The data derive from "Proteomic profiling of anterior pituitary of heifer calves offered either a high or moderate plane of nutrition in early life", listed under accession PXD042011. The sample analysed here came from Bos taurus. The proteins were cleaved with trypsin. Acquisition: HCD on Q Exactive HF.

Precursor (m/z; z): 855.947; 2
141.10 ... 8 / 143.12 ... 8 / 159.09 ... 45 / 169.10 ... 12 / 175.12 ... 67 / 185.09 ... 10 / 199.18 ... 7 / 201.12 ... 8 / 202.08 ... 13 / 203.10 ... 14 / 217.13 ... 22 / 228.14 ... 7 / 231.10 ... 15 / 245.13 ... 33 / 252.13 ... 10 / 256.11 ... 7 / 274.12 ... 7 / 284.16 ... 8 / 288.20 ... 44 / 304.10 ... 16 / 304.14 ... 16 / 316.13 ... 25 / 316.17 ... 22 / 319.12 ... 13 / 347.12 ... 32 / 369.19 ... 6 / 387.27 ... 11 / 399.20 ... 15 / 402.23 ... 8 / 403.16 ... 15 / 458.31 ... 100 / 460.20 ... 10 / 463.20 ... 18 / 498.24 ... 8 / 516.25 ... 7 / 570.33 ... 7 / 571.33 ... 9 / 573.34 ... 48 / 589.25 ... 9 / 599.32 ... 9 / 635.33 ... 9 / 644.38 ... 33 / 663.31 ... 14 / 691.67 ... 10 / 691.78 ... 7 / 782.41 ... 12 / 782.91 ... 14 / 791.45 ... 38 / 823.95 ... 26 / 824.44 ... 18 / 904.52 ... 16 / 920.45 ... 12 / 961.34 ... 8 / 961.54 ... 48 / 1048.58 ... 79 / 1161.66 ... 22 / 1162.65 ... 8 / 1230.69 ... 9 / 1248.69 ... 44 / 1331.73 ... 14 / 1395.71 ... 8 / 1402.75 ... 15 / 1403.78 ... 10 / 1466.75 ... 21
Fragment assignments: 175.12 -> y1 +R; 288.20 -> y2 +L; 387.27 -> y3 +V; 458.31 -> y4 +A; 573.34 -> y5 +N[+0.9840]; 644.38 -> y6 +A; 791.45 -> y7 +F; 904.52 -> y8 +L; 961.54 -> y9 +G; 1048.58 -> y10 +S; 1161.66 -> y11 +L; 1248.69 -> y12 +S; 1395.71 -> y13 +M[+15.9949]; 1466.75 -> y14 +A; 782.41 -> y15^2+ +P; 245.13 -> b2 +FP; 316.17 -> b3 +A; 463.20 -> b4 +M[+15.9949]; 663.31 -> b6 +SL; 920.45 -> b9 +SGL; 1230.69 -> y12-18; 1331.73 -> y13-64; 399.20 -> b4-64; 599.32 -> b6-64; 217.13 -> a2; 141.10 -> internal-PA-28; 169.10 -> internal-PA; 201.12 -> internal-SL; 316.13 -> internal-PAM[+15.9949]; 403.16 -> internal-PAM[+15.9949]S; 516.25 -> internal-PAM[+15.9949]SL; 782.91 -> y15^2+ isotope
Proposed peptide: FPAM[+15.9949]SLSGLFAN[+0.9840]AVLR
Probability correct: 0.99
Chemical formula: C78H123N19O22S; Calculated monoisotopic mass: 1709.8811 Da; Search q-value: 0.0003